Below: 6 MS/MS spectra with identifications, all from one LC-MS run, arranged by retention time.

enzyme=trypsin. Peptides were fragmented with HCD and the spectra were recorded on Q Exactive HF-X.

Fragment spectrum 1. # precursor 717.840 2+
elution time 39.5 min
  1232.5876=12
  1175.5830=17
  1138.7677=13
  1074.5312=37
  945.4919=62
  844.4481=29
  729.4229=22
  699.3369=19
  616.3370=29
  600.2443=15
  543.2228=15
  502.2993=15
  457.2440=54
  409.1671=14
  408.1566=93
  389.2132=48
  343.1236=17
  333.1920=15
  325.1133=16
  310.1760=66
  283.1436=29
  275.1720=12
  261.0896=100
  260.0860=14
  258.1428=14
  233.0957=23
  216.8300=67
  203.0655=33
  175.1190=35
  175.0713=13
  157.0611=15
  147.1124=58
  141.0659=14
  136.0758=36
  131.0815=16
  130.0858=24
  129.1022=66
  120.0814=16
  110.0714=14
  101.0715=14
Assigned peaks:
y(1): 147.1124
y(2): 275.1720
y(3): 389.2132
y(4): 502.2993
y(5): 616.3370
y(6): 729.4229
y(7): 844.4481
y(8): 945.4919
y(9): 1074.5312
y(10): 1175.5830
b(2): 203.0655
b(3): 260.0860
y(1)-H2O: 129.1022
y(1)-NH3: 130.0858
y(2)-NH3: 258.1428
b(4)-H2O: 343.1236
a(2): 175.0713
immonium Q: 101.0715
Sequence: SDGTETDLNLNQK
Probability correct: 99%
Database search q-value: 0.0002

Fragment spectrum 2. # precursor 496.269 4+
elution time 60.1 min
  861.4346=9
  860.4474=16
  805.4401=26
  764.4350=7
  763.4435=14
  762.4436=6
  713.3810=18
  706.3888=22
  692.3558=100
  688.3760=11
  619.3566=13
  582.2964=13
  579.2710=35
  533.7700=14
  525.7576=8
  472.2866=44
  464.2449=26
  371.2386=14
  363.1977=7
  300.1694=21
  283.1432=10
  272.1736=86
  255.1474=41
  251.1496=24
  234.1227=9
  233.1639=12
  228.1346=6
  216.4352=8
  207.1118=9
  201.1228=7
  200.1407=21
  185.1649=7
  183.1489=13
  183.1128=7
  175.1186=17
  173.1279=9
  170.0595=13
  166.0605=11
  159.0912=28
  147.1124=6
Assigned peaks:
y(1): 175.1186
y(2): 272.1736
y(3): 371.2386
y(4): 472.2866
y(5): 619.3566
y(6): 706.3888
b(2): 251.1496
b(9)++: 533.7700
b(10)++: 582.2964
y(2)-NH3: 255.1474
y(4)-NH3++: 228.1346
y(6)-H2O: 688.3760
Sequence: IHSTKPIC(+57.02)EPISFTVPR
Probability correct: 99%
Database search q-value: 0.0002

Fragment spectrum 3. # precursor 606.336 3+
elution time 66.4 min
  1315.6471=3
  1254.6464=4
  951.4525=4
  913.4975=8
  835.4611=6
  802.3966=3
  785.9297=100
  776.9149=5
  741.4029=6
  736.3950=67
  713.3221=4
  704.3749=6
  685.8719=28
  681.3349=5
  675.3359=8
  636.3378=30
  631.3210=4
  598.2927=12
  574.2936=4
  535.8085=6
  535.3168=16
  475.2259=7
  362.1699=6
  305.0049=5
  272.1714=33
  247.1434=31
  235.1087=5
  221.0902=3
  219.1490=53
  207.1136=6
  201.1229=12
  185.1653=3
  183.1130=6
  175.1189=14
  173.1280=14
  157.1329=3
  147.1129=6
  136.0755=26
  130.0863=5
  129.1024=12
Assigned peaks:
y(1): 175.1189
y(12)++: 636.3378
y(13)++: 685.8719
y(14)++: 736.3950
y(15)++: 785.9297
y(16)++: 835.4611
b(2): 247.1434
y(12)-NH3: 1254.6464
a(2): 219.1490
VT-CO internal: 173.1280
VT-H2O internal: 183.1130
VT internal: 201.1229
Sequence: FVVTVSDRPGGIAELTR
Probability correct: 99%
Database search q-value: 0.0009

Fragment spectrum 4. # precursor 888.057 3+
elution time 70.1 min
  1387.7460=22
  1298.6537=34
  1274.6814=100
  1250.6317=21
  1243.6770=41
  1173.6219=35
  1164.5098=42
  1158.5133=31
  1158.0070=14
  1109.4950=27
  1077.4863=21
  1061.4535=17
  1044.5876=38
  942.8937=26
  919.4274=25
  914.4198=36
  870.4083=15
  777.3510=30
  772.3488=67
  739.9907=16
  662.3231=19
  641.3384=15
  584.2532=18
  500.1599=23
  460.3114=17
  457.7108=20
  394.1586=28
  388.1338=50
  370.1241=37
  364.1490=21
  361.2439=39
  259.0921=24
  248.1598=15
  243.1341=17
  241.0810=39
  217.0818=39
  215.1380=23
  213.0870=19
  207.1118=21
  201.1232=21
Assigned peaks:
y(5): 662.3231
y(6): 777.3510
y(7): 914.4198
y(7)++: 457.7108
y(8): 1077.4863
y(15)++: 942.8937
y(18)++: 1109.4950
y(19)++: 1158.0070
y(19)+++: 772.3488
b(2): 217.0818
y(19)++ 13C: 1158.5133
Sequence: SEMPPHVFSIC(+57.02)DNAYHDMLQDR
Probability correct: 90%
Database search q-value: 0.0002

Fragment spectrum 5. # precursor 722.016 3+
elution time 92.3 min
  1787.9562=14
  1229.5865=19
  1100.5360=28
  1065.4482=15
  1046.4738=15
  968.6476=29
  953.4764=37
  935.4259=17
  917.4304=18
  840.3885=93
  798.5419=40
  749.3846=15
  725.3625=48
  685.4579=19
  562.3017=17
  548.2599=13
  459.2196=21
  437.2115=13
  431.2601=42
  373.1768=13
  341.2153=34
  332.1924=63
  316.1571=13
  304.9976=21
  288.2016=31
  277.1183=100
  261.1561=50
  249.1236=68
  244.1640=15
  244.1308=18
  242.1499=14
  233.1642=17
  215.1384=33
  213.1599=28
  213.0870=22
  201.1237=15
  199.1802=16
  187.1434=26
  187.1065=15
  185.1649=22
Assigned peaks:
y(2): 261.1561
y(3): 332.1924
y(4): 431.2601
y(5): 562.3017
y(6): 725.3625
y(7): 840.3885
y(8): 953.4764
y(9): 1100.5360
y(10): 1229.5865
b(2): 277.1183
y(2)-NH3: 244.1308
b(9)-H2O: 917.4304
b(10)-H2O: 1046.4738
a(2): 249.1236
IT-CO internal: 187.1434
IT internal: 215.1384
Sequence: FEITGSQATEFLDYMVANK
Probability correct: 99%
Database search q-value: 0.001

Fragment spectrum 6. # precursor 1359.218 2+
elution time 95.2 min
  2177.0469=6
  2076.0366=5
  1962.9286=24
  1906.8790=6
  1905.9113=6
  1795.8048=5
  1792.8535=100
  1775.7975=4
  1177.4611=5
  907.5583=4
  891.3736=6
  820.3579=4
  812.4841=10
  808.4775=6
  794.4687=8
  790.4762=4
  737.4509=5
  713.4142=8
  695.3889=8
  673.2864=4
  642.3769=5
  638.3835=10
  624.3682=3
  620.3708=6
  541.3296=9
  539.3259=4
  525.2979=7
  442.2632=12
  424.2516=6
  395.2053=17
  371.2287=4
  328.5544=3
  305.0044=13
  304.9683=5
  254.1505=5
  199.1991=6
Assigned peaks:
y(3): 395.2053
y(5): 673.2864
y(6): 820.3579
y(16): 1792.8535
y(17): 1905.9113
y(18): 1962.9286
y(19): 2076.0366
y(20): 2177.0469
b(4): 371.2287
b(5): 442.2632
b(6): 541.3296
b(7): 642.3769
b(9): 812.4841
y(16)-NH3: 1775.7975
b(5)-H2O: 424.2516
b(7)-H2O: 624.3682
b(8)-H2O: 737.4509
b(9)-H2O: 794.4687
b(10)-H2O: 907.5583
Sequence: VVATAVTLGIPTPTFSSALAFYDGYR
Probability correct: 90%
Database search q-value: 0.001